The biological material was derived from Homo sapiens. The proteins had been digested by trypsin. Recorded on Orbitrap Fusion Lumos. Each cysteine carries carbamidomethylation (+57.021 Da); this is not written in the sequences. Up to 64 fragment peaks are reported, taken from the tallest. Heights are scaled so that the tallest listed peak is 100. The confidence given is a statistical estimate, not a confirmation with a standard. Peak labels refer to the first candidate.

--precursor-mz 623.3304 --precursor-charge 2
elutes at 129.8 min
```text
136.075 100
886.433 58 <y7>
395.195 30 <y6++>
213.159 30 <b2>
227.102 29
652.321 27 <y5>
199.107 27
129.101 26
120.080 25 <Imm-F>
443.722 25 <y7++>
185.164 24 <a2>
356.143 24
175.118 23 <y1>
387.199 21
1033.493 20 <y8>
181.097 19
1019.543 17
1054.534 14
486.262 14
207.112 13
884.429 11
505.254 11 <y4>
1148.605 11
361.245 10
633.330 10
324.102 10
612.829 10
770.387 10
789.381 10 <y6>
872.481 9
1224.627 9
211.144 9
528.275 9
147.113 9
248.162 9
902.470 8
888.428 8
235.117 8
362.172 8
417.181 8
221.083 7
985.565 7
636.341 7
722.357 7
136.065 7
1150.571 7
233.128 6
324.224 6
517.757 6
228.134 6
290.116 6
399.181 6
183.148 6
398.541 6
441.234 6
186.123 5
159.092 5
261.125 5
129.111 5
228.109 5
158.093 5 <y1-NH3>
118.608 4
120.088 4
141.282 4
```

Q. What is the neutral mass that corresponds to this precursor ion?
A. Take the m/z, subtract 1.00728, multiply what remains by 2, and you get 1244.646 Da.

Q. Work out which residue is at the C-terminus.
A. Arginine, written R.

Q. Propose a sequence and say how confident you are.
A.
1. IVFPHFCLGR	very high, 99%

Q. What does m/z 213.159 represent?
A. The ion b2 accounts for m/z 213.159: the first 2 residues (IV), charge 1+.

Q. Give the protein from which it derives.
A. Retinal-specific phospholipid-transporting ATPase ABCA4 (ABCA4, P78363), residues 1834 to 1843.